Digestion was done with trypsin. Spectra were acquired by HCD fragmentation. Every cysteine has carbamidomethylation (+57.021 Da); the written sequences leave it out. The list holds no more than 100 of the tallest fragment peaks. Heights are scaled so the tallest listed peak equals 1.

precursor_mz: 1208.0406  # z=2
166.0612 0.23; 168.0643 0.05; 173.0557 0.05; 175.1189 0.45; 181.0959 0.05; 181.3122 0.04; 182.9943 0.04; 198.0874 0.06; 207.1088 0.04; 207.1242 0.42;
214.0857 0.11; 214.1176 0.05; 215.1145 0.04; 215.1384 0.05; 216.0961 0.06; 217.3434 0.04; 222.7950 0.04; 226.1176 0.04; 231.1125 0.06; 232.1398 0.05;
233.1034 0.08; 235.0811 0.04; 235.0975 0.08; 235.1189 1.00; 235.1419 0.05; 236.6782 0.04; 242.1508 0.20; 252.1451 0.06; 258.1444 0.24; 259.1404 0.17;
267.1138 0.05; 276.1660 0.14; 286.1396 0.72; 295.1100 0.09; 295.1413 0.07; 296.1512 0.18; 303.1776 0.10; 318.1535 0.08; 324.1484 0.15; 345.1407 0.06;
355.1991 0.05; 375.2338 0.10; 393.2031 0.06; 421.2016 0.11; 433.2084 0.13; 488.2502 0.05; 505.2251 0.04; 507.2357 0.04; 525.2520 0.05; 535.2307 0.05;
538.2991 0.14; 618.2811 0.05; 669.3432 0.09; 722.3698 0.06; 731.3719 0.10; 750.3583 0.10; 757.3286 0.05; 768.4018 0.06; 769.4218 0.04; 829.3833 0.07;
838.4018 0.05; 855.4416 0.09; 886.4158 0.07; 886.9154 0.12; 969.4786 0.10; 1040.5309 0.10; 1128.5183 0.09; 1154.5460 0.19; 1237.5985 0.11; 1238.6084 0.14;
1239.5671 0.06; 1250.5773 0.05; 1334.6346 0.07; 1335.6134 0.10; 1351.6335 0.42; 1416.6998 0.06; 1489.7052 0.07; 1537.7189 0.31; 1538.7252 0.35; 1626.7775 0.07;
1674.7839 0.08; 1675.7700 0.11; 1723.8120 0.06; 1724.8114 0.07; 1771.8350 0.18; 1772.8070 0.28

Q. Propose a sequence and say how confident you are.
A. DGIFM(ox)PHWNM(ox)NANSVMYVTR
Confidence: high, 95%
Lower-ranked matches: none found

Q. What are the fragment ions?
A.
m/z 173.0557: b2
m/z 175.1189: y1
m/z 258.1444: a3
m/z 259.1404: y2-NH3
m/z 276.1660: y2
m/z 286.1396: b3
m/z 375.2338: y3
m/z 421.2016: internal-PHW
m/z 433.2084: b4
m/z 538.2991: y4
m/z 669.3432: y5
m/z 750.3583: b7-CH4SO
m/z 768.4018: y6
m/z 838.4018: y7-NH3
m/z 855.4416: y7
m/z 969.4786: y8
m/z 1040.5309: y9
m/z 1154.5460: y10
m/z 1237.5985: y11-CH4SO
m/z 1238.6084: y11-CH4SO isotope
m/z 1351.6335: y12-CH4SO
m/z 1537.7189: y13-CH4SO
m/z 1538.7252: y13-CH4SO isotope
m/z 1674.7839: y14-CH4SO
m/z 1771.8350: y15-CH4SO

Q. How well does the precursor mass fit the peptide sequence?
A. Referenced to the computed m/z of 1208.0376, the error is +2.5 ppm.

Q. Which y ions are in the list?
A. y1, y2, y3, y4, y5, y6, y7, y8, y9 and y10.

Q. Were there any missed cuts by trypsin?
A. Missed sites: 0.

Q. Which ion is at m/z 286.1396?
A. m/z 286.1396 is due to b3, that is, the first 3 residues (DGI), charge 1+.